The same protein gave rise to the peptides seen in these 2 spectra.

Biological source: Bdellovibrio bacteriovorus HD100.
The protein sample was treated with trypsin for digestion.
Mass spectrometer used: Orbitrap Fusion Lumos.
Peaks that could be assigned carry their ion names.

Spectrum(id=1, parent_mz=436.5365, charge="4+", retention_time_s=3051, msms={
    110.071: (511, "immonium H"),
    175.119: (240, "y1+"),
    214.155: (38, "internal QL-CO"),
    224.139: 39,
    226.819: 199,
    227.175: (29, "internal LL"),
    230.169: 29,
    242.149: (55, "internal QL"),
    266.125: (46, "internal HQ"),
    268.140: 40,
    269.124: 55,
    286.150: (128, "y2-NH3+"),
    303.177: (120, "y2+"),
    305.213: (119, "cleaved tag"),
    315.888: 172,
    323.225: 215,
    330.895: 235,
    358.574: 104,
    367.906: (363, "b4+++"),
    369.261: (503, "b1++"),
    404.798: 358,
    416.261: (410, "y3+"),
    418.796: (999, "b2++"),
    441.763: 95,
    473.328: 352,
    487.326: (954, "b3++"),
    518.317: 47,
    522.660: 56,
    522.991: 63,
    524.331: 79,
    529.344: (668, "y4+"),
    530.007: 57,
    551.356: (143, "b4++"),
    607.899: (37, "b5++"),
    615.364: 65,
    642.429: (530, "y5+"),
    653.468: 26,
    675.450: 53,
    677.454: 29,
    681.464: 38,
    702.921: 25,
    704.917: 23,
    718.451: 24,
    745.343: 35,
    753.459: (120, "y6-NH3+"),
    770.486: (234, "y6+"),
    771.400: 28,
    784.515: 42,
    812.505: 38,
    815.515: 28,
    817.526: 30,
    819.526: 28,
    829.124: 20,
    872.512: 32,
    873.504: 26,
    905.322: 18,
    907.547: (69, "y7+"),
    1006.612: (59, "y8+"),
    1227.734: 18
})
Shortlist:
1) [+304.2071]-K[+304.2071]VHQLLLQR (prob. 99%)

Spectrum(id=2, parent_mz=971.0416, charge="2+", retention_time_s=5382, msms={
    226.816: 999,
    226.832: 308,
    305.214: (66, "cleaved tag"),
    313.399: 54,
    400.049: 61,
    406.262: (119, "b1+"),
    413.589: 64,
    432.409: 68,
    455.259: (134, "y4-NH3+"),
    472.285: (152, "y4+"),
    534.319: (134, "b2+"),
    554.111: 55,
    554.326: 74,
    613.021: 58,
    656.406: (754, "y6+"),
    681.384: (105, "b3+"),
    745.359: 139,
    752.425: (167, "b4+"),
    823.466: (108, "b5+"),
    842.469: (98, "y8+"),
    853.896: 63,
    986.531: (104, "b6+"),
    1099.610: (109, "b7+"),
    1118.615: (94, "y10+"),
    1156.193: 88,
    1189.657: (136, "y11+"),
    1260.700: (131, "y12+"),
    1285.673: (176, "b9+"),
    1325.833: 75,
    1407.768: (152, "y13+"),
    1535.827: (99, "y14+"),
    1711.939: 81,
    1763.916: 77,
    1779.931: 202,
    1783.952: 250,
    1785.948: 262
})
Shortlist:
1) [+304.2071]-TQFAAYLADLAPLSR (prob. 99%)

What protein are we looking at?
Phosphoenolpyruvate carboxylase (ppc, Q6MQ73).

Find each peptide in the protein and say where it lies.
KVHQLLLQR (174-182), TQFAAYLADLAPLSR (282-296).

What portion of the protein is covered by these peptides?
Covered: 24 of 821 residues = 3%.